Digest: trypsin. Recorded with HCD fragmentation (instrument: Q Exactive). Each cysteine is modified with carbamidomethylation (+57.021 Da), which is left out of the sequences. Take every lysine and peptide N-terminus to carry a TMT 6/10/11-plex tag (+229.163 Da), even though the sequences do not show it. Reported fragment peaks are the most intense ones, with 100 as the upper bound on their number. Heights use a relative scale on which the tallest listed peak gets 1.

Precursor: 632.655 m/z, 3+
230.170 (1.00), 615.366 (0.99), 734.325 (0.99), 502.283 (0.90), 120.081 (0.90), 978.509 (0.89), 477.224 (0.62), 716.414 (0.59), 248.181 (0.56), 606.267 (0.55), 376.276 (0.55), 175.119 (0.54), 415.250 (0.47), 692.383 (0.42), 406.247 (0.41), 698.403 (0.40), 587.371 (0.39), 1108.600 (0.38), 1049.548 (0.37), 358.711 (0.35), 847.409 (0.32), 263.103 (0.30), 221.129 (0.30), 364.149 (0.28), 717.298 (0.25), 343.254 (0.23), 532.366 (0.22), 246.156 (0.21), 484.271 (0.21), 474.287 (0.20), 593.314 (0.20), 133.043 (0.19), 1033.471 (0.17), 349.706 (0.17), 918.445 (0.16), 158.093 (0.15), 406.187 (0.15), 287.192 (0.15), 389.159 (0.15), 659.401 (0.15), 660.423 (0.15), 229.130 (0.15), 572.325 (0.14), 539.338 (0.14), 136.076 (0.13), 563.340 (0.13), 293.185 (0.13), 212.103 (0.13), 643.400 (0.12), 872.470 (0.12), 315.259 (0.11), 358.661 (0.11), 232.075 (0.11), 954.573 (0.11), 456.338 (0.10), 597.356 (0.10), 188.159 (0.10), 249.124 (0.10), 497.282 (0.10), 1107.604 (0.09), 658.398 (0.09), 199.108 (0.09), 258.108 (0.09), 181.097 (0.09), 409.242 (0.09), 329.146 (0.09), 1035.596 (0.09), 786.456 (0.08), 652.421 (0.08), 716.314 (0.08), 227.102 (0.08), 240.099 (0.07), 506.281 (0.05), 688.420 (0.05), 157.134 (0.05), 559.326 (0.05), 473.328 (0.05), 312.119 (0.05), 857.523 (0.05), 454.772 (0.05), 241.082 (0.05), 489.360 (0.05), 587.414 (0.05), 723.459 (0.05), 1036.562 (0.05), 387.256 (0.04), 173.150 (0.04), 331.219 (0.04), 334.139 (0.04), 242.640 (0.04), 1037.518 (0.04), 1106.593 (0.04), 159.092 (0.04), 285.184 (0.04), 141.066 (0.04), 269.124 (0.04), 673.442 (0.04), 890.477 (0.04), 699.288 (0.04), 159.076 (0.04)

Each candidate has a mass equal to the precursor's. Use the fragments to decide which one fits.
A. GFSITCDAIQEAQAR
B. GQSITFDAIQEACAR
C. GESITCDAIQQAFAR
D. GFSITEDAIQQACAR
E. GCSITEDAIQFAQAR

Candidate B, GQSITFDAIQEACAR. Match counts for b and y ions: 3 for A, 16 for B, 3 for C, 5 for D and 3 for E.

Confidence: 99%
Fragment ions: {"230.170": "tag ion", "615.366": "b4", "734.325": "y6", "502.283": "b3", "120.081": "imm(F)", "978.509": "b7", "477.224": "y4", "716.414": "b5", "606.267": "y5", "175.119": "y1", "415.250": "b2", "698.403": "b5-H2O", "587.371": "a4", "1049.548": "b8", "847.409": "y7", "263.103": "internal FD", "221.129": "internal TF-CO", "364.149": "internal TFD", "717.298": "y6-NH3", "246.156": "y2", "484.271": "b3-H2O", "474.287": "a3", "133.043": "imm(C(cam))", "1033.471": "y9", "918.445": "y8", "158.093": "y1-NH3", "406.187": "y3", "287.192": "b1", "389.159": "y3-NH3", "229.130": "y2-NH3", "358.661": "y6-H2O²⁺", "232.075": "internal AC", "597.356": "b4-H2O", "249.124": "internal TF", "258.108": "internal QE", "329.146": "internal QEA", "716.314": "y6-H2O", "240.099": "internal QE-H2O", "688.420": "a5", "387.256": "a2", "334.139": "internal FDA"}